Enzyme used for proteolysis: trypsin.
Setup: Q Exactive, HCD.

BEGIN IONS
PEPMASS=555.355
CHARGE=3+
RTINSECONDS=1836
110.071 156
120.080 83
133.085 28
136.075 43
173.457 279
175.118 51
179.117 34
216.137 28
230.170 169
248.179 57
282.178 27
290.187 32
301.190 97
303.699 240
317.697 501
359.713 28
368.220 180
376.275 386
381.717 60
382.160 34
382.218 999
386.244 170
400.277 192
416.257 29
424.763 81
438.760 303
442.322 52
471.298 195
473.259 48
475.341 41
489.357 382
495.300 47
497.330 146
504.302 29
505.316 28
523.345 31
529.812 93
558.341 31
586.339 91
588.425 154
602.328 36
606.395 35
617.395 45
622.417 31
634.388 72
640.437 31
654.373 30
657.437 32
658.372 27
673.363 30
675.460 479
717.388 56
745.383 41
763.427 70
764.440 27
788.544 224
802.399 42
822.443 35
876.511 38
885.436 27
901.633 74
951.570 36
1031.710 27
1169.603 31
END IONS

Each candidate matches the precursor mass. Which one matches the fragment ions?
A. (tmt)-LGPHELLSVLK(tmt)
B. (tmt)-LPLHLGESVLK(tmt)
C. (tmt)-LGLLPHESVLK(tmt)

(tmt)-LGPHELLSVLK(tmt), listed as A. Matches (b and y ions) = 15 for A, 5 for B and 6 for C.

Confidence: 99%
Peaks accounted for: imm(H) = 110.071, cleaved tag = 230.170, b4^2 = 317.697, y1 = 376.275, b5^2 = 382.218, b2 = 400.277, b6^2 = 438.760, y2 = 489.357, b7^2 = 495.300, b3 = 497.330, b8-H2O^2 = 529.812, y3 = 588.425, a4 = 606.395, b4 = 634.388, y4 = 675.460, b5 = 763.427, y5 = 788.544, b6 = 876.511, y6 = 901.633